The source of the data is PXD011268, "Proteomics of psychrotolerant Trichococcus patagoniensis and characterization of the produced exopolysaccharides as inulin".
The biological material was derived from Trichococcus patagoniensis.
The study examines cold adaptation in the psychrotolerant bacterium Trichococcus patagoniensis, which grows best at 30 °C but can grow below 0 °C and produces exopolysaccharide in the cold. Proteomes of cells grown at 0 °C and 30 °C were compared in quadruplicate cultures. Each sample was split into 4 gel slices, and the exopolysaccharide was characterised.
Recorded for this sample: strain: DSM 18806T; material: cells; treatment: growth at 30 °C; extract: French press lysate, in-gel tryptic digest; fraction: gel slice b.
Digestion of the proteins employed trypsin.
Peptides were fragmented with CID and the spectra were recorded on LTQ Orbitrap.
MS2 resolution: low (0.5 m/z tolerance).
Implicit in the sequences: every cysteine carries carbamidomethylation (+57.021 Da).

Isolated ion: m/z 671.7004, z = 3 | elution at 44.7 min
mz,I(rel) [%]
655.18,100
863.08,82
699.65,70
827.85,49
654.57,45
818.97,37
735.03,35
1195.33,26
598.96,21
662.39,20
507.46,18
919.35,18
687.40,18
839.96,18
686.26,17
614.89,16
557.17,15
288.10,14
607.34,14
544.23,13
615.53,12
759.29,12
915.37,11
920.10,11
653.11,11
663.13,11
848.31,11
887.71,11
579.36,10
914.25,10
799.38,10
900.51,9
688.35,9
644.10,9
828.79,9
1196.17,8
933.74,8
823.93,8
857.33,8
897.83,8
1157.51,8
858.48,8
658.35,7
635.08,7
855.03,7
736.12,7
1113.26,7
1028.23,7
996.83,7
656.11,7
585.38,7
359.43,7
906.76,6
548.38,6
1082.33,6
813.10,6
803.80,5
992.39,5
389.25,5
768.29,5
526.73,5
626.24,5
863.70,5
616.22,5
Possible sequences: {"M(+15.99)AVAPITQDAVTLAANAALR": "99%"}
Backbone bonds with an ion: 13 of 19
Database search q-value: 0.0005
From protein: Hydroxymethylglutaryl-CoA synthase (C8U37_11928, A0A2T5IDU4)
Residues: 42-61
Species: Trichococcus patagoniensis
Precursor neutral mass: 2012.079 Da
Ion assignments:
288.10 → y2
389.25 → b4
507.46 → b10^2
526.73 → y11-H2O^2
544.23 → y5
548.38 → b11-H2O^2
557.17 → b11^2
598.96 → b12-H2O^2 or b6
655.18 → b13-H2O^2
686.26 → y7
699.65 → b14^2
735.03 → b15^2
799.38 → y8
803.80 → y16-H2O^2
813.10 → y16^2
818.97 → b17-H2O^2
827.85 → b17^2
848.31 → y17^2
863.08 → b18^2
897.83 → y18^2
900.51 → y9
915.37 → a9
920.10 → b19^2
933.74 → y19^2